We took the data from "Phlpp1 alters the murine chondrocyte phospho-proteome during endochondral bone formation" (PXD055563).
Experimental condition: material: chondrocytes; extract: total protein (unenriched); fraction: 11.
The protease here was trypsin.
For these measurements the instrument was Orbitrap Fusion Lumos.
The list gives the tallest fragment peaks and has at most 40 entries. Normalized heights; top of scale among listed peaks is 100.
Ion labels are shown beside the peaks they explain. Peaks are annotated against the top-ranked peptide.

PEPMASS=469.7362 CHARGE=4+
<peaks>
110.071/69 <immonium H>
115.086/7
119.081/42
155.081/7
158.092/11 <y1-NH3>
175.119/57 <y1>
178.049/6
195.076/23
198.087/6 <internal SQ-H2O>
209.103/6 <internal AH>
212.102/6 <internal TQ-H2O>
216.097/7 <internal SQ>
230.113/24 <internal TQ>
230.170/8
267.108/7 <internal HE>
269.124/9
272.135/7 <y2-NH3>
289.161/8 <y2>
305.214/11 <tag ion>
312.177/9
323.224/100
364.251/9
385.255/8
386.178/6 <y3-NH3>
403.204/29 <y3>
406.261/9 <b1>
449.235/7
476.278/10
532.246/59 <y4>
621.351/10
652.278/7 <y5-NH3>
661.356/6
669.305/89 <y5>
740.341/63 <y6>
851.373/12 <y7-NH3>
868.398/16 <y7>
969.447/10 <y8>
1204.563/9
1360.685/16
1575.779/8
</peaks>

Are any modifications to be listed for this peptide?
Yes (a TMTpro tag on the N-terminus).

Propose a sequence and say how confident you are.
(tmtpro)-TQASQSTQAHENNR (99%)